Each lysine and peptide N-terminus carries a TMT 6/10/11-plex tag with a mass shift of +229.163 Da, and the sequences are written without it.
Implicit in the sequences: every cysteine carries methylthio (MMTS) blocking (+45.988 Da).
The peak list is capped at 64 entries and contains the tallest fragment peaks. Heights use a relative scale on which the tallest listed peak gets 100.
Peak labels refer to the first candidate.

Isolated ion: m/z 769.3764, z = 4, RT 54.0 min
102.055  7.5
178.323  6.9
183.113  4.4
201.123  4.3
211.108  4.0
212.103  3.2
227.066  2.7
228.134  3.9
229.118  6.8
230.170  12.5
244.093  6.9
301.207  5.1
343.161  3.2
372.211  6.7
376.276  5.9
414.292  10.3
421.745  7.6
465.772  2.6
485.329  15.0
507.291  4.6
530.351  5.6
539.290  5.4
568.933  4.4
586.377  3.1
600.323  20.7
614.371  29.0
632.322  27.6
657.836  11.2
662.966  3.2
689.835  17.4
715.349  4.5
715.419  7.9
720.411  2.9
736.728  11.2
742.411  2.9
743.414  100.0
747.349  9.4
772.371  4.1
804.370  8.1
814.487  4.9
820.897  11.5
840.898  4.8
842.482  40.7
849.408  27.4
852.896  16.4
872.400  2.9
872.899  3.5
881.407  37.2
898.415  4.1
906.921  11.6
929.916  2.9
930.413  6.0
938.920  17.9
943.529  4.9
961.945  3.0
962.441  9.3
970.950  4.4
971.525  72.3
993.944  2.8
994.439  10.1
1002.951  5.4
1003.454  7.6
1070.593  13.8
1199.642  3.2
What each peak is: 376.276 -> y_1 +K | 530.351 -> y_3 +PG | 568.933 -> y_13^3 | 1002.951 -> y_16^2 +QDG | 301.207 -> b_1 +A | 414.292 -> b_2 +L | 485.329 -> b_3 +A | 614.371 -> b_4 +E | 743.414 -> b_5 +E | 842.482 -> b_6 +V | 971.525 -> b_7 +E | 1070.593 -> b_8 +V | 872.899 -> y_14-NH3^2 | 929.916 -> y_15-H2O^2 | 930.413 -> y_15-NH3^2 | 994.439 -> y_16-NH3^2 | 586.377 -> a_4 | 715.419 -> a_5 | 814.487 -> a_6 | 943.529 -> a_7 | 201.123 -> internal EV-CO | 211.108 -> internal EV-H2O | 212.103 -> internal PN | 228.134 -> internal VQ | 229.118 -> internal EV | 244.093 -> internal QD | 343.161 -> internal VQD | 102.055 -> imm(E) | 230.170 -> intact tag | 1003.454 -> y_16^2 13C
Best hit: ALAEEVEVQDGPNDDGE(-h2o)MFMRPGK, 0.50 / ALAEEVEVQDGPNDD(-h2o)GEMFMRPGK, 0.15
The doubt is over which residue is modified.
Observed mass: 3073.476 Da

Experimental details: In terms of species, the sample is from Mus musculus. Sample conditions: strain: C57BL/6J; material: quadriceps muscle; extract: TiO2 phosphopeptide enrichment (acetyl-lysine flow-through); sex: male; mixed groups: young, aged, aged + Corylin, pooled reference. Digestion was done with trypsin. Spectra were acquired on Orbitrap Fusion Lumos.